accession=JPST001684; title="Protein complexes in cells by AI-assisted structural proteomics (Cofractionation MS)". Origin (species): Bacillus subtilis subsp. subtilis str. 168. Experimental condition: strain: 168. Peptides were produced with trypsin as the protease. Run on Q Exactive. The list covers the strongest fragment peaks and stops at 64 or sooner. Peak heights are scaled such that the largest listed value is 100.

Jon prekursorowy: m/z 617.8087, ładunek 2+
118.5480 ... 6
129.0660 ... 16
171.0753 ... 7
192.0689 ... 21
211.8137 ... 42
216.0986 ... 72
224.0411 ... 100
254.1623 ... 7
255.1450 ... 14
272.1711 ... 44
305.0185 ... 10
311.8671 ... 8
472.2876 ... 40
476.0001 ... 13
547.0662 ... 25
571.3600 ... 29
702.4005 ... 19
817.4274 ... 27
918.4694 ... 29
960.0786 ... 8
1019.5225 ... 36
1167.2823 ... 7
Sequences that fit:
  TNTTDMVSIPR, 0.99
Calculated mass: 1233.6023 Da
Precursor error: +0.4 ppm
Explained intensity: 55%
Bond coverage: 7 of 10
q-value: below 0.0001
Observed mass: 1233.603 Da
Residues the ladder does not order: T1-N2, S8-I9, P10-R11
Fragment ions: 216.0986 is b2 | 254.1623 is y2-H2O | 255.1450 is y2-NH3 | 272.1711 is y2 | 472.2876 is y4 | 571.3600 is y5 | 702.4005 is y6 | 817.4274 is y7 | 918.4694 is y8 | 1019.5225 is y9